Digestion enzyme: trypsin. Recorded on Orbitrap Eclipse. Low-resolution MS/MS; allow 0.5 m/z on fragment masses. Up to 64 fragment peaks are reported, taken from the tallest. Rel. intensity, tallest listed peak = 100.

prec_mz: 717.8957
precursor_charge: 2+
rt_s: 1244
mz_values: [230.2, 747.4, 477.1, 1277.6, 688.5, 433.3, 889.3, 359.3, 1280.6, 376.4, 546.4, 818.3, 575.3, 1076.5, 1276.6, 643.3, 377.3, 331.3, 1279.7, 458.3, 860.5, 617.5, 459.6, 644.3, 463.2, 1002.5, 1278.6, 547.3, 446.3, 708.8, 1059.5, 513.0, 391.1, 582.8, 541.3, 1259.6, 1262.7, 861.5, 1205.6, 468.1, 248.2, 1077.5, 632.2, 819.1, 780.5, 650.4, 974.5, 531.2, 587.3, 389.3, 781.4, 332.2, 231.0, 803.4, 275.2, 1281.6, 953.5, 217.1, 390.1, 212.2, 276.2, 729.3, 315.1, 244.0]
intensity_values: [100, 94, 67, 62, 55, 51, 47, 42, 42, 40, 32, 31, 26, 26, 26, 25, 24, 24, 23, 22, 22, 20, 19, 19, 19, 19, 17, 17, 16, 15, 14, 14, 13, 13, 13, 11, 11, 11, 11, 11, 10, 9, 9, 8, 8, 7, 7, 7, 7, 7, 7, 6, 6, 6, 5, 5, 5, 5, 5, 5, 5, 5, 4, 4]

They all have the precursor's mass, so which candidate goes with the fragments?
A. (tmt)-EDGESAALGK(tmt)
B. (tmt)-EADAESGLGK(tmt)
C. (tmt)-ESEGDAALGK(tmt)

C, i.e. (tmt)-ESEGDAALGK(tmt).

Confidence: almost certain, 99%
Fragment assignments:
* 376.4 = y1
* 433.3 = y2
* 546.4 = y3
* 617.5 = y4
* 688.5 = y5
* 803.4 = y6
* 860.5 = y7
* 1076.5 = y9
* 359.3 = b1
* 446.3 = b2
* 575.3 = b3
* 632.2 = b4
* 747.4 = b5
* 818.3 = b6
* 889.3 = b7
* 1002.5 = b8
* 1059.5 = b9
* 729.3 = b5-H2O
* 331.3 = a1
* 974.5 = a8
* 708.8 = parent-H2O^2
* 861.5 = y7+i
* 1077.5 = y9+i